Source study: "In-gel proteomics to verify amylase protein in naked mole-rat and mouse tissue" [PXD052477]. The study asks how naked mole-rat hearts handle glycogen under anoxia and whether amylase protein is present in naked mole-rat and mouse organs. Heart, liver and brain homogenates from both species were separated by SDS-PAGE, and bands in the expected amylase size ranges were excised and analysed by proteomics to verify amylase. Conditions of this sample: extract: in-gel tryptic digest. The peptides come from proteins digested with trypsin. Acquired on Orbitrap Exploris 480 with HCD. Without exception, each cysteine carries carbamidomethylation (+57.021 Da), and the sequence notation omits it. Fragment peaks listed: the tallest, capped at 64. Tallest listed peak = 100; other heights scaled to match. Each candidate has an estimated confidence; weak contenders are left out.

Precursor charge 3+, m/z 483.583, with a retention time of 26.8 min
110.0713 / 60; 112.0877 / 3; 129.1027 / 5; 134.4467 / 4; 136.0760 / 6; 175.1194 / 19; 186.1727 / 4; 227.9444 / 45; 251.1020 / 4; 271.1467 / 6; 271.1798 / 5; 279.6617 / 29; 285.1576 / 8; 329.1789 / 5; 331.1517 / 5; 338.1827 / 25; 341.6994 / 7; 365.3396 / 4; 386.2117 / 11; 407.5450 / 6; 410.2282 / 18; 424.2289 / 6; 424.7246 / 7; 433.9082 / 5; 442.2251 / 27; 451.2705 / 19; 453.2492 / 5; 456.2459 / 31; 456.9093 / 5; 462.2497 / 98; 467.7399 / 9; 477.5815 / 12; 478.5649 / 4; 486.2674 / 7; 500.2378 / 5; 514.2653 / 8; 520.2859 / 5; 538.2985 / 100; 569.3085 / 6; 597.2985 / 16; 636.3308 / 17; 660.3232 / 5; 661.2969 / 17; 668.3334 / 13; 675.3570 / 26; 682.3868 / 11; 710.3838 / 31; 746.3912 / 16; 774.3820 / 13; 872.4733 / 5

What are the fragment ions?
175.1194 = y1; 451.2705 = y3; 538.2985 = y4; 675.3570 = y5; 338.1827 = y5++; 407.5450 = y9+++; 668.3334 = y10++; 514.2653 = b4; 661.2969 = b5; 331.1517 = b5++; 774.3820 = b6; 271.1798 = y2-NH3; 520.2859 = y4-H2O; 329.1789 = y5-H2O++; 386.2117 = y6-NH3++; 636.3308 = y10-CH4SO++; 597.2985 = b5-CH4SO; 710.3838 = b6-CH4SO; 486.2674 = a4; 746.3912 = a6; 462.2497 = precursor-CH4SO+++; 477.5815 = precursor-H2O+++; 251.1020 = int. SY; 110.0713 = immonium H; 112.0877 = immonium R-NH3; 136.0760 = immonium Y

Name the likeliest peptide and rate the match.
IDREM(ox)LHSYLR
Probability: 99%